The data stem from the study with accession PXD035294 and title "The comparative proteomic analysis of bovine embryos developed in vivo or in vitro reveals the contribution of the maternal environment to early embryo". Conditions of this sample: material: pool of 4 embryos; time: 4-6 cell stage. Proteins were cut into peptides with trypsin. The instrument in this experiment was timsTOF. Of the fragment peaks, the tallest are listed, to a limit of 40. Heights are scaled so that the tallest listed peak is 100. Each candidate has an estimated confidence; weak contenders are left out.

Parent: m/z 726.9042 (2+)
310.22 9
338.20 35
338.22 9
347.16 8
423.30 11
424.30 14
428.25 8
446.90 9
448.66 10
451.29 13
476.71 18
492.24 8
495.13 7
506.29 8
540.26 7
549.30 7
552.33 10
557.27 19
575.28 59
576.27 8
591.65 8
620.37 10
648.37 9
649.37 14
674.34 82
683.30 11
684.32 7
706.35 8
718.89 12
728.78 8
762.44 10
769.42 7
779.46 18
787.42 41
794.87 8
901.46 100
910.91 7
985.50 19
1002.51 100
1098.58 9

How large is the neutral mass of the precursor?
(m/z − 1.00728) × 2 = 1451.794 Da.

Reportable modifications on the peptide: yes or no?
Yes. The peptide carries the following: cyclisation to pyroglutamate on the N-terminus.

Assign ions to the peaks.
901.46 = y8; 1002.51 = y9; 674.34 = y6; 575.28 = y5; 787.42 = y7; 338.20 = b3; 557.27 = y5-H2O; 985.50 = y9-NH3; 779.46 = b7; 451.29 = b4; 423.30 = a4; 552.33 = b5; 762.44 = b7-NH3; 1098.58 = y10-NH3; 648.37 = b6-H2O; 428.25 = internal TNLV; 549.30 = y10-H2O++; 769.42 = y7-H2O

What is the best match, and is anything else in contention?
#1 (pyro)-QLLLTNLVEVDGR: 99%

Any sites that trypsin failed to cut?
Missed cleavages: none.

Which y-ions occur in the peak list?
y5, y6, y7, y8 and y9.

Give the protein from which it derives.
sn-1-specific diacylglycerol lipase ABHD11 (ABHD11, Q3SZ73), residues 205 to 217.

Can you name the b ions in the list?
b3, b4, b5 and b7.